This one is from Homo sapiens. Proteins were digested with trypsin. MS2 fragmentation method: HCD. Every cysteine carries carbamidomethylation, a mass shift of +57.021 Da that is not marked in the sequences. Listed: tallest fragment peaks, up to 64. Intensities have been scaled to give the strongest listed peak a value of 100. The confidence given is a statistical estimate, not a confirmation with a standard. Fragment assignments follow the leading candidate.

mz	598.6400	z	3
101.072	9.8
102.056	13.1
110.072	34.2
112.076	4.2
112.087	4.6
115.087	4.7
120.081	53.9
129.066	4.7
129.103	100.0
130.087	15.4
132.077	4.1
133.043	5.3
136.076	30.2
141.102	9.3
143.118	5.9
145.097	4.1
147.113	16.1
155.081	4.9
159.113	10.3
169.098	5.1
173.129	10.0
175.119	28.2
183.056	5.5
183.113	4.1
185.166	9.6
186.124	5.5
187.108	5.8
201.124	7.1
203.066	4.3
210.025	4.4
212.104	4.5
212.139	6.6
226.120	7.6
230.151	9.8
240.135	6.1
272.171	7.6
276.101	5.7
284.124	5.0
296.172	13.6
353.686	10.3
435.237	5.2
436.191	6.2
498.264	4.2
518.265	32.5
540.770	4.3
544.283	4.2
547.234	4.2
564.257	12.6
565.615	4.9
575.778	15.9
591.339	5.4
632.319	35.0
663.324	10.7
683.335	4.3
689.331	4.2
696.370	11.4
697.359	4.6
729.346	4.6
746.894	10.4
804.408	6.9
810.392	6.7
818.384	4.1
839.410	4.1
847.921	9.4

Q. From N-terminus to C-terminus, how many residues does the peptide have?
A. Length: 15 residues.

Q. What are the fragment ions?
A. y1 +R = 175.119, y2 +P = 272.171, y3 +Y = 435.237, y4 +R = 591.339, y4^2+ = 296.172, y5^2+ +D = 353.686, y8^2+ +SIE = 518.265, y9^2+ +D = 575.778, y10^2+ +I = 632.319, y11^2+ +K = 696.370, y12^2+ +T = 746.894, y12^3+ = 498.264, y13^2+ +D = 804.408, y14^2+ +S = 847.921, y14^3+ = 565.615, b2 +VS = 187.108, b14^2+ = 810.392, y5-NH3 = 689.331, y6-NH3 = 818.384, y14-NH3^2+ = 839.410, b2-H2O = 169.098, b3-H2O = 284.124, a2 = 159.113, imm E = 102.056, imm R-NH3 = 112.087, imm Y = 136.076

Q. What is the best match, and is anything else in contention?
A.
  VSDTKIDSIEDRYPR, very high